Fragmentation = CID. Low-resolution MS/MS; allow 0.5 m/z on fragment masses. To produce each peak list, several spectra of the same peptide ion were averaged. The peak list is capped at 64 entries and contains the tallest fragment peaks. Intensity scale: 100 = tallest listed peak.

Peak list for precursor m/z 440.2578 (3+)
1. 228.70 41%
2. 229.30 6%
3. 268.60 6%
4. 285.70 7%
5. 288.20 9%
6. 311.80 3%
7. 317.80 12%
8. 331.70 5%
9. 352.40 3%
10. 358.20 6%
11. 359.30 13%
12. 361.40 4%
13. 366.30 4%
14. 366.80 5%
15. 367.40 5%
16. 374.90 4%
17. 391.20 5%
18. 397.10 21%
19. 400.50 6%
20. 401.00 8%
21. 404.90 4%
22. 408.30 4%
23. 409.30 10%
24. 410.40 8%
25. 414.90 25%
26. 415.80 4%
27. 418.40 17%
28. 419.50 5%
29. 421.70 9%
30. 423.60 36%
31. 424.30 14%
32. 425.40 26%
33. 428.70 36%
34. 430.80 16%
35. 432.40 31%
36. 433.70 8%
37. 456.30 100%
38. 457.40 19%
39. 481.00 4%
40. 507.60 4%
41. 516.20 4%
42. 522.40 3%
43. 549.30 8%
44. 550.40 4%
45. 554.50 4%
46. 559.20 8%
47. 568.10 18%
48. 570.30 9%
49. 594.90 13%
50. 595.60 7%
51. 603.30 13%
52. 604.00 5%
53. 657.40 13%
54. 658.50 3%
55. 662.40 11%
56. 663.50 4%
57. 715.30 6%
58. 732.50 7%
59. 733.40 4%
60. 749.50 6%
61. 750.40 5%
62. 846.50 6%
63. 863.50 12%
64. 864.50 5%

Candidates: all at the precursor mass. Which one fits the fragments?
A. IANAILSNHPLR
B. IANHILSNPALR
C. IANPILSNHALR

B, peptide IANHILSNPALR. The b and y ions that match come to 6 for A, 18 for B and 6 for C.

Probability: 99%
Interpreted peaks:
mz,ion
228.70,y4^2+
288.20,y2
331.70,b6^2+
359.30,y3
432.40,b8^2+
456.30,y4
457.40,y4 13C
549.30,b5
568.10,y10^2+
570.30,y5
603.30,y11^2+
657.40,y6
658.50,y6 13C
662.40,b6
663.50,b6 13C
749.50,b7
863.50,b8
864.50,b8 13C